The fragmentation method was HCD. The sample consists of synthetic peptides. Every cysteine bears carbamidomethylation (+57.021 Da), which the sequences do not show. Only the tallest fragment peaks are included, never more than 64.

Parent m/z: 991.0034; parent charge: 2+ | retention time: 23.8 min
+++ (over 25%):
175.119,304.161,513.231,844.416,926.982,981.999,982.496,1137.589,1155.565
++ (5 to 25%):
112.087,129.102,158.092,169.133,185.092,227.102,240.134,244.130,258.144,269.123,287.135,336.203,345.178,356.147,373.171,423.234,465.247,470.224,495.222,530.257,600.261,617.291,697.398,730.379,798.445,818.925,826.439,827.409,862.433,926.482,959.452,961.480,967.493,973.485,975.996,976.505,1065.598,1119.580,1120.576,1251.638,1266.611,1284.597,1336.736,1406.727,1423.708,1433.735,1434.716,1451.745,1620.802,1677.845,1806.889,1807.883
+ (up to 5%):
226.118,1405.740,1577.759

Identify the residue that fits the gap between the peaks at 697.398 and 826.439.
Peak-to-peak difference 129.041; matches glutamate (E), residue mass 129.043.

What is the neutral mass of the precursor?
1979.992 Da, which is the difference m/z − 1.00728 multiplied by 2.

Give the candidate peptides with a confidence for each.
{"EKSPVREPVDNLSPEER": "confident, 99%"}

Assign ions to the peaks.
112.087 → imm. R-NH3
158.092 → y1-NH3
175.119 → y1
185.092 → internal SP
227.102 → internal EP
240.134 → b2-H2O
258.144 → b2
287.135 → y2-NH3
304.161 → y2
345.178 → b3
356.147 → internal PEE
513.231 → y4-NH3
530.257 → y4
600.261 → y5-NH3
617.291 → y5
697.398 → b6
730.379 → y6
798.445 → a7
818.925 → y14²⁺
826.439 → b7
844.416 → y7
862.433 → y15²⁺
926.482 → y16²⁺
926.982 → y16²⁺ M+1
959.452 → y8
981.999 → precursor-H2O²⁺
982.496 → precursor-NH3²⁺
1119.580 → b10-H2O
1120.576 → b10-NH3
1137.589 → b10
1155.565 → y10
1251.638 → b11
1266.611 → y11-H2O
1284.597 → y11
1433.735 → b13-H2O
1434.716 → b13-NH3
1451.745 → b13
1677.845 → b15
1806.889 → b16
1807.883 → b16 M+1

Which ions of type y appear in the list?
y1, y2, y4, y5, y6, y7, y8, y10, y11, y14, y15 and y16.

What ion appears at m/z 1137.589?
Ion b10 is the peak at m/z 1137.589: the first 10 residues (EKSPVREPVD), charge 1+.

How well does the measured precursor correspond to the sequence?
Calculated m/z 991.0029 implies an error of +0.5 ppm.